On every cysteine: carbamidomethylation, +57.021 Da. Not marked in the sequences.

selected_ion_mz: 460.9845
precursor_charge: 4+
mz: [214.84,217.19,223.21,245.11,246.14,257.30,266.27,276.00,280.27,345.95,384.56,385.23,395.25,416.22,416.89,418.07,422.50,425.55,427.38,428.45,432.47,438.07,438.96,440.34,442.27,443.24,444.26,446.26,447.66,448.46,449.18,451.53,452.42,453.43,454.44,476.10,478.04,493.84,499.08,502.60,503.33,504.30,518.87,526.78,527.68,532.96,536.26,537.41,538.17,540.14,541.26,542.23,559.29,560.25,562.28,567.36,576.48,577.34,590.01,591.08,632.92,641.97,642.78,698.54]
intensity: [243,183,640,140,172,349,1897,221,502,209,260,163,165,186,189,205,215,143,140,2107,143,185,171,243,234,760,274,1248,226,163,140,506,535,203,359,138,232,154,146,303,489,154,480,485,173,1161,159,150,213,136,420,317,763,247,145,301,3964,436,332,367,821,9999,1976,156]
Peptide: IMNSIMDEIEDKKFK, probability 99%
Modifications: none; Theoretical neutral mass: 1839.9111 Da; Error: -1.2 ppm; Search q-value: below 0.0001; Protein: Uncharacterized protein (A0A8W8IGH8); Location: 373-387; Species: Magallana gigas; Residues whose order the peaks leave open: I1-M2, N3-S4, I9-K15
Peak labels: 428.45 = y10^3, 446.26 = b4, 454.44 = y7^2, 518.87 = y8^2, 532.96 = y13^3, 541.26 = b5-H2O, 559.29 = b5, 560.25 = b5 iso1, 576.48 = y9^2, 632.92 = y10-H2O^2, 641.97 = y10^2

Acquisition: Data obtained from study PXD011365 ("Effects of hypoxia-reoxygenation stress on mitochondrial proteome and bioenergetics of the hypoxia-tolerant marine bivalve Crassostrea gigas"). Material from Magallana gigas was analysed. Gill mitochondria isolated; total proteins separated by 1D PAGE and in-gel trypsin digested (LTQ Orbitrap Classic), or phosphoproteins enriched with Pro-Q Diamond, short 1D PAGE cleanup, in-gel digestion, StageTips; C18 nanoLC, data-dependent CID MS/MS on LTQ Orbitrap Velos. Recorded for this sample: material: gill mitochondria; extract: phosphoprotein-enriched mitochondrial proteins. The proteins were cleaved with trypsin. Fragment tolerance: 0.5 m/z.